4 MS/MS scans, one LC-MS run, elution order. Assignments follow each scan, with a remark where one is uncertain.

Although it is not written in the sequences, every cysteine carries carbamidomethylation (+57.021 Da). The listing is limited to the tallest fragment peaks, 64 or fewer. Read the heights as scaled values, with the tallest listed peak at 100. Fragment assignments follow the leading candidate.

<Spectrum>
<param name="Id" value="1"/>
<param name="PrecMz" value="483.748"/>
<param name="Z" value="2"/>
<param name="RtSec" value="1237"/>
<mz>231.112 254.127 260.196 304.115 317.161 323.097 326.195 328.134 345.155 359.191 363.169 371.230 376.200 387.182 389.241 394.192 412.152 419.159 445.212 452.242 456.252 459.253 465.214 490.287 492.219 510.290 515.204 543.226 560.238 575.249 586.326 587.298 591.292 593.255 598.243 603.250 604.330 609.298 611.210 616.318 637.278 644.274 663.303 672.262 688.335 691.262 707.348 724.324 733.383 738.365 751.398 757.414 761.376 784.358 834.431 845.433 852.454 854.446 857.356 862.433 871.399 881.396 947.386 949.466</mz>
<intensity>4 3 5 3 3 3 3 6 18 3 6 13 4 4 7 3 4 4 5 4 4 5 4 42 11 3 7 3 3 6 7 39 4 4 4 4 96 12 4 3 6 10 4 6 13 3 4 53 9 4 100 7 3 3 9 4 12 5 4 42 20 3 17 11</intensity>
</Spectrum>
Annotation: y_2 +IK = 260.196, y_3 +E = 389.241, y_4 +T = 490.287, y_5 +N = 604.330, y_6 +F = 751.398, y_6++ = 376.200, y_7 +T = 852.454, b_3 +NTF = 363.169, y_3-H2O = 371.230, y_5-H2O = 586.326, y_5-NH3 = 587.298, y_6-H2O = 733.383, y_7-H2O = 834.431, b_3-H2O = 345.155, b_5-H2O = 560.238
Proposed peptide: NTFNTEIK
Confidence: 99%
Calculated mass: 965.4818 Da
Observed mass: 965.481 Da
Order not fixed by the main ion series: I7-K8

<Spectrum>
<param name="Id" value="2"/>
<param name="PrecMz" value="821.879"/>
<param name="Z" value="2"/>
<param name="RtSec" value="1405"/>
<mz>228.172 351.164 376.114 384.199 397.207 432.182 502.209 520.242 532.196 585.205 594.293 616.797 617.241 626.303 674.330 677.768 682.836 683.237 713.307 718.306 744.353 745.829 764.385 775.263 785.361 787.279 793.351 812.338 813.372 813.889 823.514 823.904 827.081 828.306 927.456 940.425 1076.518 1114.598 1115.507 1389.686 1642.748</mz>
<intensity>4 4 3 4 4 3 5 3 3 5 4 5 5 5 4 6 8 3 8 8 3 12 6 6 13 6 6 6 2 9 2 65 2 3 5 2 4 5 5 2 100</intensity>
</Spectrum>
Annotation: y_7 = 764.385, y_8 +Y = 927.456, y_12++ = 682.836, b_5 = 617.241, y_11-H2O++ = 616.797, y_12-NH3++ = 674.330, b_3-NH3 = 376.114, prec-NH3++ = 813.372, prec = 1642.748
Proposed peptide: YDNHSVYASQFSPK
Confidence: 90%
Calculated mass: 1641.7423 Da
Observed mass: 1641.743 Da
Order not fixed by the main ion series: Y1-D2, N3-S5, A8-K14

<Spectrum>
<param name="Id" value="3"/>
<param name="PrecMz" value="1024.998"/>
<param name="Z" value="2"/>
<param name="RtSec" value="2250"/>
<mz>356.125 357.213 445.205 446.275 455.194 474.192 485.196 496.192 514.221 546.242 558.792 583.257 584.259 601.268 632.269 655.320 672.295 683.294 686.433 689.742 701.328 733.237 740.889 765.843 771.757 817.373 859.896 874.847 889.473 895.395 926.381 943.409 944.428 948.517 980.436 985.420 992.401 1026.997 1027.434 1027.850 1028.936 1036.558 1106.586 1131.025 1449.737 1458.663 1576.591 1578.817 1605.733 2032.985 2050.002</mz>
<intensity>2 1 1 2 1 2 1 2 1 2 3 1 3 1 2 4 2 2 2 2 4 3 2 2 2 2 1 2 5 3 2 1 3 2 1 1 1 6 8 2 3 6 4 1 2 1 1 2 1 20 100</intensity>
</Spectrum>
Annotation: y_7 = 686.433, y_9 +FD = 948.517, y_11 +AS = 1106.586, b_7 = 601.268, b_10 +VDQ = 943.409, y_3-NH3 = 357.213, b_5-H2O = 455.194, b_7-H2O = 583.257, b_8-NH3 = 683.294, b_10-NH3 = 926.381
Proposed peptide: GTNAEGAVDQASFDAGIANIK
Confidence: 60%
Competing matches: something else (40%)
Observed mass: 2047.981 Da

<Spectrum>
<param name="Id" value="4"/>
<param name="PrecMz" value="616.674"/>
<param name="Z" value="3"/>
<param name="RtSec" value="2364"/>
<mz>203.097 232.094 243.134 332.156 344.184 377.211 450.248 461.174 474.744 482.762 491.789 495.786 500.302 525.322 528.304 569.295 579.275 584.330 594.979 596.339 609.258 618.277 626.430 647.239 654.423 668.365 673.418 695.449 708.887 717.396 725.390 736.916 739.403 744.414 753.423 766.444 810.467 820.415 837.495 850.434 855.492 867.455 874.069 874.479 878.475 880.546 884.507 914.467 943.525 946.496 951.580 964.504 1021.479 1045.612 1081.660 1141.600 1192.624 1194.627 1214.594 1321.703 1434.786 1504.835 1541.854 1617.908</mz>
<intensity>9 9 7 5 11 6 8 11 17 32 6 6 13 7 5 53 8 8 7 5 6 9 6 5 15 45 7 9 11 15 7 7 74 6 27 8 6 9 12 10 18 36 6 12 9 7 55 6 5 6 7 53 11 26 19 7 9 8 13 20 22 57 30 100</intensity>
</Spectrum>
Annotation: y_5 = 569.295, y_6 +V = 668.365, y_7 +A = 739.403, y_8 +Q = 867.455, y_9 +P = 964.504, y_9++ = 482.762, y_11 +DL = 1192.624, y_13++ +LK = 717.396, y_14 +A = 1504.835, y_15 +I = 1617.908, b_3 +TEI = 344.184, b_5 +AL = 528.304, b_8 +KDL = 884.507, y_8-NH3 = 850.434, y_9-H2O = 946.496, y_13-NH3++ = 708.887, y_14-NH3++ = 744.414, b_7-H2O = 753.423, b_7-H2O++ = 377.211, EI internal = 243.134
Proposed peptide: TEIALKDLPQAVSYATK
Confidence: 99%
Calculated mass: 1847.0040 Da
Observed mass: 1847.000 Da
Order not fixed by the main ion series: T1-E2, D7-L8, S13-K17

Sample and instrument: The origin of the sample is Flavobacterium johnsoniae. Proteolytic enzyme: trypsin. Measured on timsTOF Pro.